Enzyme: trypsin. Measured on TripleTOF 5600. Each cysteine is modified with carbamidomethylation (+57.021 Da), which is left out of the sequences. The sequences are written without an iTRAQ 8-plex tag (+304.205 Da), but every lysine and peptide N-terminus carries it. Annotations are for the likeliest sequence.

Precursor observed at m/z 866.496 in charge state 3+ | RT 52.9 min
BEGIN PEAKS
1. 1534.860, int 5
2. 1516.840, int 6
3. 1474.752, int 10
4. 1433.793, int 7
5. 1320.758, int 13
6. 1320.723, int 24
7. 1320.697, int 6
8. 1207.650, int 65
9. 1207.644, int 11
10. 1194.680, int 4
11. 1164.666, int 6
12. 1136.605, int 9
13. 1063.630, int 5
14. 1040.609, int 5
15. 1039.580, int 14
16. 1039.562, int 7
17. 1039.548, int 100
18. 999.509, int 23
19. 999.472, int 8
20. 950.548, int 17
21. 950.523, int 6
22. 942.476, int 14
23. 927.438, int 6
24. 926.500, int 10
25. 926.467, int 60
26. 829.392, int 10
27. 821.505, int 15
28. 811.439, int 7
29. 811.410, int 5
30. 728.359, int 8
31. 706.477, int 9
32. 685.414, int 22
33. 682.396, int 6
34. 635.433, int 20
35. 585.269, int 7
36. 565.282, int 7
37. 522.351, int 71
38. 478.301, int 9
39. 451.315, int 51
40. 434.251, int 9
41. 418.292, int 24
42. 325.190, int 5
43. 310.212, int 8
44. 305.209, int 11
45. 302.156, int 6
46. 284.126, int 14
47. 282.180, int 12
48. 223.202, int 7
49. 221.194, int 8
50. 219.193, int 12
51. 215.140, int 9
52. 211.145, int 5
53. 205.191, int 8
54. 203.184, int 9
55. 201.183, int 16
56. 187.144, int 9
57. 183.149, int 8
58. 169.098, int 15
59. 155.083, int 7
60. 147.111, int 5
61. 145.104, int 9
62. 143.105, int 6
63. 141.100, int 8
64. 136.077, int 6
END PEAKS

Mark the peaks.
451.315 y1 +K
522.351 y2 +A
635.433 y3 +I
706.477 y4 +A
821.505 y5 +D
950.548 y6 +E
1063.630 y7 +I
1164.666 y8 +T
418.292 b1 +I
682.396 b3 +TY
811.439 b4 +E
926.467 b5 +D
1039.562 b6 +L
1136.605 b7 +P
1207.650 b8 +A
1320.723 b9 +I
1433.793 b10 +I
1534.860 b11 +T
1516.840 b11-18
141.100 PA-28 internal
169.098 PA internal
183.149 LP-28 internal
211.145 LP internal
282.180 LPA internal
136.077 Imm-Y
305.209 intact tag

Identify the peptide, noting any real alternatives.
ITYEDLPAIITIEDAIAK
Confidence: 99%
Could also be: none found

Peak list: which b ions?
b1, b3, b4, b5, b6, b7, b8, b9, b10 and b11.

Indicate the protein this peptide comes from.
Xanthine dehydrogenase/oxidase (XDH, Q9MYW6), residues 686 to 703.